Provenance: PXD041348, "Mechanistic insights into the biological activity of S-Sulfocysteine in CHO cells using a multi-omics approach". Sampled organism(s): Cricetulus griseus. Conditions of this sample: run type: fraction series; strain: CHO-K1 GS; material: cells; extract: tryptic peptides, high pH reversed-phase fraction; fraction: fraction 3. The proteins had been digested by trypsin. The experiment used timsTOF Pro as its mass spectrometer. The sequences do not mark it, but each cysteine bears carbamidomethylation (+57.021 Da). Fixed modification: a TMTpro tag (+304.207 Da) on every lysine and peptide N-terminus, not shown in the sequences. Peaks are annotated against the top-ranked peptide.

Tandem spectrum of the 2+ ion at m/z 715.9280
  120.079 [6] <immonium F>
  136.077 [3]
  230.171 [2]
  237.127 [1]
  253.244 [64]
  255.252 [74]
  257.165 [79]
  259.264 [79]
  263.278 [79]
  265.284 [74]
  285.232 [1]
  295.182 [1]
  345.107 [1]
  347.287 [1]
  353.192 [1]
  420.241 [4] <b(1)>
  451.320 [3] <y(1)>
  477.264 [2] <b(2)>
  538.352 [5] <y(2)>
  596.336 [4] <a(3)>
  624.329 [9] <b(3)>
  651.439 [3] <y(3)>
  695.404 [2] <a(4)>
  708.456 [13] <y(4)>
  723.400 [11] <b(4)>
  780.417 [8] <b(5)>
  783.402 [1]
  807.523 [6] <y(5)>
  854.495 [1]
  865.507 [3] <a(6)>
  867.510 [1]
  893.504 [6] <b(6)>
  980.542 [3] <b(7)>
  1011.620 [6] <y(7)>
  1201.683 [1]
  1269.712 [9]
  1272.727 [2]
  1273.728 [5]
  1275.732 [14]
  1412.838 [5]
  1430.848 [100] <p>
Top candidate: DGFVGLSK, 90%
PTMs: only the fixed ones
Calculated monoisotopic mass: 1429.8426 Da
Error: -0.8 ppm
Explained intensity: 28%
Cleavages seen: 7 of 7
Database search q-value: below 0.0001
Measured neutral mass: 1429.841 Da
Residues whose order the peaks leave open: none